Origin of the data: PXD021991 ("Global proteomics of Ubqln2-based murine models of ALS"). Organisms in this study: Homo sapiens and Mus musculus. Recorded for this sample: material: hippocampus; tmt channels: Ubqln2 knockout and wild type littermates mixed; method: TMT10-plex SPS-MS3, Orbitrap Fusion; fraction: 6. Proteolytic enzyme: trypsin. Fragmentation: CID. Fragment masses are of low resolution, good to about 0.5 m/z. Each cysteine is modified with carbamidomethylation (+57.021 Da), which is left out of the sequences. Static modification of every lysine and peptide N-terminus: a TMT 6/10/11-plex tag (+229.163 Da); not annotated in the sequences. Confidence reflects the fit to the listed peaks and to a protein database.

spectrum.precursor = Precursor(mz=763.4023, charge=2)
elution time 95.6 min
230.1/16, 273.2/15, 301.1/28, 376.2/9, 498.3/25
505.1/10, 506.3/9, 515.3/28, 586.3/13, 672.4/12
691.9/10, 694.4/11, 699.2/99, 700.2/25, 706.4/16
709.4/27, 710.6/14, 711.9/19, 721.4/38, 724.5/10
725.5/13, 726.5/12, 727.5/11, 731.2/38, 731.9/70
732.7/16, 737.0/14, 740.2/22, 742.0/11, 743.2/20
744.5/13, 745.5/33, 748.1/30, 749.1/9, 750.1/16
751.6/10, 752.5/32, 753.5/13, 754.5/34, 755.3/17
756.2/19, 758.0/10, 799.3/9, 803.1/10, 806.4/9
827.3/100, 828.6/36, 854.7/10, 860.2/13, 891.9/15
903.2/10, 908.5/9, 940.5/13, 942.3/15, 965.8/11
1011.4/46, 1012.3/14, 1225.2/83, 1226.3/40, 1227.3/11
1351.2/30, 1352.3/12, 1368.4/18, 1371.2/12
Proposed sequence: APWQDLAPQDR
Estimated probability: 99%
Molecular formula: C65[13C]4H105N18[15N]O20; Explained intensity: 40%; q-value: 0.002; Protein match: Uncharacterized protein C15orf61 homolog (Q0VG49); Protein's organism: Mus musculus
Fragment ions:
mz,ion
515.3,y_4
586.3,y_5
699.2,y_6
942.3,y_8
1225.2,y_10
301.1,b_1
827.3,b_5
940.5,b_6
1011.4,b_7
694.4,b_4-H2O
273.2,a_1
754.5,prec-H2O^2
700.2,y_6+i
1012.3,b_7+i
1226.3,y_10+i